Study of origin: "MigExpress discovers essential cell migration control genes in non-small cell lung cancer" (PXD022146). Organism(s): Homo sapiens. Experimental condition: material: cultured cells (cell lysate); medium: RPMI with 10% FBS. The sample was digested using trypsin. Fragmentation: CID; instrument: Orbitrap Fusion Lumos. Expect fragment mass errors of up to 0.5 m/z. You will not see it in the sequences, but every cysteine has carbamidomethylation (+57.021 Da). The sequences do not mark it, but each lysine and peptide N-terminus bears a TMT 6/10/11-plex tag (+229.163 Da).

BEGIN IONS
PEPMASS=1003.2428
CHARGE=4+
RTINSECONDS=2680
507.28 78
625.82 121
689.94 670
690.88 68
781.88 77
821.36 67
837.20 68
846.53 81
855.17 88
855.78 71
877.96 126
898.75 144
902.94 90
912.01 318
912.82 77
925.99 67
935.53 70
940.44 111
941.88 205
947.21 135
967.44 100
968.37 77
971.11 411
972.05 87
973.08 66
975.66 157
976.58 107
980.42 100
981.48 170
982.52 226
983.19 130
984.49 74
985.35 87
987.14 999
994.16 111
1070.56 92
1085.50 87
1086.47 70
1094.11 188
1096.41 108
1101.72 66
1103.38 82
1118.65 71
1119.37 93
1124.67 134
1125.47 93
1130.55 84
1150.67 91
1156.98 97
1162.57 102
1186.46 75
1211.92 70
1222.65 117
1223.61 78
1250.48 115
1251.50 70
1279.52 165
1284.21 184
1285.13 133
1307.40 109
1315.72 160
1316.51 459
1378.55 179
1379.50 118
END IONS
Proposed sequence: FRCPEALFQPSFLGMESCGIHETTFNSIM[Oxidation]K as its M+1 isotope - strong, 85%
Mods: oxidation on M29
Elemental formula: C172[13C]8H276N42[15N]2O51S4
Calculated monoisotopic mass: 4007.9448 Da
Intensity explained: 49%
Bond coverage: 16 of 29
Order taken from the database: F1-L7, P10-S11, M15-E16, S17-G19, S27-K30
Fragment assignments:
| m/z | ion |
|---|---|
| 689.94 | b9^2+ |
| 1316.51 | y21^2+ |
| 912.01 | b13^2+ |
| 941.88 | b22^3+ |
| 1094.11 | y17^2+ |
| 1378.55 | b9 |
| 1279.52 | b20^2+ |
| 1315.72 | y9 |
| 975.66 | b23^3+ |
| 898.75 | b21^3+ |
| 877.96 | y21^3+ |
| 625.82 | b8^2+ |
| 1379.50 | b9 iso1 |
| 1222.65 | b19^2+ |
| 1250.48 | b8 |
| 940.44 | b14^2+ |
| 1096.41 | b26^3+ |
| 967.44 | y6-17 |
| 1070.56 | b16^2+ |
| 1150.67 | y18^2+ |
| 1085.50 | y7 |
| 1103.38 | b7 |
| 781.88 | b11^2+ |
| 968.37 | y6-17 iso1 |
| 1186.46 | y8 |
| 984.49 | y6 |
| 935.53 | y14^2+ |
| 1251.50 | b8 iso1 |
| 837.20 | y5 |